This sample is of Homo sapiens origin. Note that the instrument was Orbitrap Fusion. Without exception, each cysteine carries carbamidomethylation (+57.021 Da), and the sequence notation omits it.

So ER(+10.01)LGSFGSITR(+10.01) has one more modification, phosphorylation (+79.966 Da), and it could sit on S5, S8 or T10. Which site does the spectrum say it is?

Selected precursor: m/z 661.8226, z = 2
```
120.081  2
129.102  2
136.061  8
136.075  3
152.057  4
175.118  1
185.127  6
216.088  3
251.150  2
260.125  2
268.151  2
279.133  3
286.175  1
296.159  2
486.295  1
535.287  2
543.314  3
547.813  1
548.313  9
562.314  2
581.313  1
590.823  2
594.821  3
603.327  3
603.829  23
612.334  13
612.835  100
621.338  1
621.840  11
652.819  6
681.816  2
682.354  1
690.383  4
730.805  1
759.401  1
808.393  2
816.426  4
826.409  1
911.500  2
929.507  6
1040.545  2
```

It is on S5, making the peptide ER(+10.01)LGS(+79.97)FGSITR(+10.01). The signal assigned to y4 at 486.295, y5 at 543.314 and y6 at 690.383 is compatible with S5 and not with S8. The modification must be on S5, not on T10, to fit y2 at 286.175, y5 at 543.314 and y6 at 690.383.

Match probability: 0.99
Assigned peaks: 120.08 immonium F, 185.13 y1, 268.15 b5-H3PO4++, 279.13 b2-NH3, 286.18 y2, 296.16 b2, 486.30 y4, 535.29 b5-H3PO4, 543.31 y5, 548.31 y10-H3PO4++, 612.84 prec-H3PO4++, 652.82 prec-H2O++, 682.35 b6-H3PO4, 690.38 y6, 759.40 y7-H3PO4, 816.43 y8-H3PO4, 826.41 b8-H3PO4, 929.51 y9-H3PO4, 1040.55 b10-H3PO4